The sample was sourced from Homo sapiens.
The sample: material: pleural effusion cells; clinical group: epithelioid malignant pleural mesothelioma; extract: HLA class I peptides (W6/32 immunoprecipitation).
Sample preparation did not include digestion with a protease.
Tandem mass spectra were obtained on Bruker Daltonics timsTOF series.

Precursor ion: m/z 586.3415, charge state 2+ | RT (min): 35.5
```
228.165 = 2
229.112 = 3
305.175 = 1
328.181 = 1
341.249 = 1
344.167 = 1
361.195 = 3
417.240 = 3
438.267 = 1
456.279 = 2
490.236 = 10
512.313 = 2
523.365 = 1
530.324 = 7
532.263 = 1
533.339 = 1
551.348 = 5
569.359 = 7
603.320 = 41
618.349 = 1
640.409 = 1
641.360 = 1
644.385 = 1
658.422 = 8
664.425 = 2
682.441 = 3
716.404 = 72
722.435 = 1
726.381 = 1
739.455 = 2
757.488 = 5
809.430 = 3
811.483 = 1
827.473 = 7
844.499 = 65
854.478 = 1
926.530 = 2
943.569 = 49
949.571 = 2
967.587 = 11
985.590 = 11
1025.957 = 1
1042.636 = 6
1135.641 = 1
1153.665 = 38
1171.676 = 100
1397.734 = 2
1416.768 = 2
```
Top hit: EVVKILERW
Posterior probability: 0.99
Chemical formula: C55H90N14O14
Matched intensity: 80%
Bonds covered: 8 of 8
Organism: Homo sapiens
Measured neutral mass: 1170.668 Da
Order taken from the database: none
Peak identities: 361.195 [y(2)], 490.236 [y(3)], 603.320 [y(4)], 716.404 [y(5)], 844.499 [y(6)], 943.569 [y(7)], 1042.636 [y(8)], 229.112 [b(2)], 328.181 [b(3)], 456.279 [b(4)], 569.359 [b(5)], 682.441 [b(6)], 811.483 [b(7)], 967.587 [b(8)], 344.167 [y(2)-NH3], 827.473 [y(6)-NH3], 926.530 [y(7)-NH3], 438.267 [b(4)-H2O], 551.348 [b(5)-H2O], 664.425 [b(6)-H2O], 949.571 [b(8)-H2O], 1171.676 [p], 228.165 [internal VK], 341.249 [internal VKI], 512.313 [internal ILER]